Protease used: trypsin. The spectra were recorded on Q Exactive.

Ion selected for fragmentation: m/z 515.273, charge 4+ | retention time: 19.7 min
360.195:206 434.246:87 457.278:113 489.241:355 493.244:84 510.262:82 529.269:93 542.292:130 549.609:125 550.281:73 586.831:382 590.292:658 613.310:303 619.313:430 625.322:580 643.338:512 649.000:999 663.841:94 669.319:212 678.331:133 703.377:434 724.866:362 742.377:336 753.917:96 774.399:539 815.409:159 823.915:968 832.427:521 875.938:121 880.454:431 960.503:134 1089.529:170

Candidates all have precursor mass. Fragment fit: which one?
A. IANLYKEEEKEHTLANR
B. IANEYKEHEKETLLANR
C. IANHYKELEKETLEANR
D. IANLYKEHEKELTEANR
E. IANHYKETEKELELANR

D

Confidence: firm
Interpreted peaks: 360.195 (y3); 489.241 (y4); 590.292 (y5); 703.377 (y6); 832.427 (y7); 960.503 (y8); 678.331 (y11^2); 742.377 (y12^2); 823.915 (y13^2); 549.609 (y13^3); 880.454 (y14^2); 625.322 (y15^3); 649.000 (y16^3); 669.319 (y11-H2O^2); 815.409 (y13-NH3^2)